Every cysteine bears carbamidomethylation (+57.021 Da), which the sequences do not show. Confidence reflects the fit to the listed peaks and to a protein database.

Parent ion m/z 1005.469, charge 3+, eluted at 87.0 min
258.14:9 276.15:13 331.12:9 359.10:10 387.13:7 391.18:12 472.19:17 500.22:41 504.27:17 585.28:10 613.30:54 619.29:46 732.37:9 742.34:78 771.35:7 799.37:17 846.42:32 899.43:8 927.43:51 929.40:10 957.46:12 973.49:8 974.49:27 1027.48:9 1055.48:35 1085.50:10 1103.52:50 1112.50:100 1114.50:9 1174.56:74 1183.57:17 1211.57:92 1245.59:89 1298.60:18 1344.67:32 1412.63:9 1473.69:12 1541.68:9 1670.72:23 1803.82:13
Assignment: M(ox)AD(-h2o)AILEGQQGVSNEEVAAEQNIDLDEK
Estimated confidence: 85%
Lower-ranked matches: none
Molecular formula: C124H200N34O51S
Monoisotopic mass: 3013.3822 Da
Cleavages seen: 23 of 27
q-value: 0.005
Protein match: Small ribosomal subunit protein uS2 (rpsB, P66543)
Position in protein: 217-244
Order not shown by the fragments: M1-A4, E27-K28
Ion assignments: 276.15 is y2; 391.18 is y3; 504.27 is y4; 619.29 is y5; 732.37 is y6; 846.42 is y7; 974.49 is y8; 1103.52 is y9; 1174.56 is y10; 1245.59 is y11; 1344.67 is y12; 1473.69 is y13; 1803.82 is y16; 387.13 is b4; 500.22 is b5; 613.30 is b6; 742.34 is b7; 799.37 is b8; 927.43 is b9; 1055.48 is b10; 1112.50 is b11; 1211.57 is b12; 1298.60 is b13; 1412.63 is b14; 1541.68 is b15; 1670.72 is b16; 258.14 is y2-H2O; 957.46 is y8-NH3; 1085.50 is y9-H2O; 1027.48 is a10; 1183.57 is a12; 331.12 is SNE internal

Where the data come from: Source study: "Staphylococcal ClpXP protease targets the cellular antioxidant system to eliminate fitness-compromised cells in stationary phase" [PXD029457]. Biological source: Staphylococcus aureus. Enzyme: trypsin. What were the spectra measured on? Orbitrap Fusion Lumos.